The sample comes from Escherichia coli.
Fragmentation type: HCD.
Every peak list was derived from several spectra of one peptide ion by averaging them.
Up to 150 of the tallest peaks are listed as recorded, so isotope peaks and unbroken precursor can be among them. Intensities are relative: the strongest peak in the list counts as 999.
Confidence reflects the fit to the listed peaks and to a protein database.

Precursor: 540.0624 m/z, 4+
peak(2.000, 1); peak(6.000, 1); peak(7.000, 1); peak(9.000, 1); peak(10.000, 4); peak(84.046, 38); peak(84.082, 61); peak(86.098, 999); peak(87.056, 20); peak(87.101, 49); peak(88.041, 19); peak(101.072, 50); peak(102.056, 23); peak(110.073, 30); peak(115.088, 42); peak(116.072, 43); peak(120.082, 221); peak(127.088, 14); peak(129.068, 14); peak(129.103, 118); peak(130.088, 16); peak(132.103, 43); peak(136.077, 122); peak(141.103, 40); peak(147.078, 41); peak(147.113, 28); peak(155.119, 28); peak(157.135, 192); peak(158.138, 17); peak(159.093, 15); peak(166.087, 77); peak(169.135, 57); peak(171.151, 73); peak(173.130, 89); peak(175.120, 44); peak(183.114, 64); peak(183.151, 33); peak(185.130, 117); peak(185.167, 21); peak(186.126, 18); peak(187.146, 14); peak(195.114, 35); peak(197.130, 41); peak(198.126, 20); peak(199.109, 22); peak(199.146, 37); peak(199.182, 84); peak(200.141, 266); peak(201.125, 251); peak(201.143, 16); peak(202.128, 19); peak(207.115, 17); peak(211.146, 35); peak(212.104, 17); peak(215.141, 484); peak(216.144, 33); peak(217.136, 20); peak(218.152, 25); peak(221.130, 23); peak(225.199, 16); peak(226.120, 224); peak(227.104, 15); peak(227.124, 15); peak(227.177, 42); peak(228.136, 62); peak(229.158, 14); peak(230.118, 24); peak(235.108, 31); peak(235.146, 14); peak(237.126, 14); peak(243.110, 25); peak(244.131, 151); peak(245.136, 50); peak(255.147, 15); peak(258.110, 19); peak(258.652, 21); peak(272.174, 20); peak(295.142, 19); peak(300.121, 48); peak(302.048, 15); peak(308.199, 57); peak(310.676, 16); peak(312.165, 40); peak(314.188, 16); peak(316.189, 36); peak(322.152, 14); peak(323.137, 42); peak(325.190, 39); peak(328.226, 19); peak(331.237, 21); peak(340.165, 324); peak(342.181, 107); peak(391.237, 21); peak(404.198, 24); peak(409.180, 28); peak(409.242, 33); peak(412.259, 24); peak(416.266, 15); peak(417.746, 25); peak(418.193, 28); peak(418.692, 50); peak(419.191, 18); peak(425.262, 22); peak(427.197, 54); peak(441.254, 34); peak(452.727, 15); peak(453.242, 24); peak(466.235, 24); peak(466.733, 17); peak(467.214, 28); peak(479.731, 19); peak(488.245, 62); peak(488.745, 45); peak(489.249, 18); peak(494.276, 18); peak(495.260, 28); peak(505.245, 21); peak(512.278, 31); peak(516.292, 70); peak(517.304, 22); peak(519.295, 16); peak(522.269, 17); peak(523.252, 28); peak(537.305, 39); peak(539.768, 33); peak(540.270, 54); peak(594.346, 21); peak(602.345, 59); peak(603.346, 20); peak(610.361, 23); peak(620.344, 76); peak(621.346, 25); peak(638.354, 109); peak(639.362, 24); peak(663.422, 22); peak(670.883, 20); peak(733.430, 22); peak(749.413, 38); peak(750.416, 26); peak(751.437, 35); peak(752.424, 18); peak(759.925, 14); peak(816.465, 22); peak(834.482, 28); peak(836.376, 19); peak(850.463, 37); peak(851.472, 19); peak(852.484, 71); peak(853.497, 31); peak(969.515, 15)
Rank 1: LALDLLEQIKNGADFGKLAK (very likely, 90%)
Modified residues: none; Formula: C98H165N25O29; Share of listed intensity explained: 34%; Bonds covered: 7 of 19; Organism: Escherichia coli; Order not fixed by the main ion series: L1-A2, L3-L5, E7-D14, F15-K17
Identified fragments:
147.11,y1
218.15,y2
331.24,y3
663.42,y6
759.93,y14(2+)
816.47,y15(2+)
185.13,b2
129.10,y1-18
130.09,y1-17
200.14,y2-18
201.13,y2-17
157.14,a2
243.11,int. NGA
84.05,immonium E-18
84.08,immonium K-17
86.10,immonium L/I
87.06,immonium N
88.04,immonium D
101.07,immonium Q
102.06,immonium E
120.08,immonium F
87.10,immonium L/I+i
158.14,a2+i
201.14,y2-18+i
202.13,y2-17+i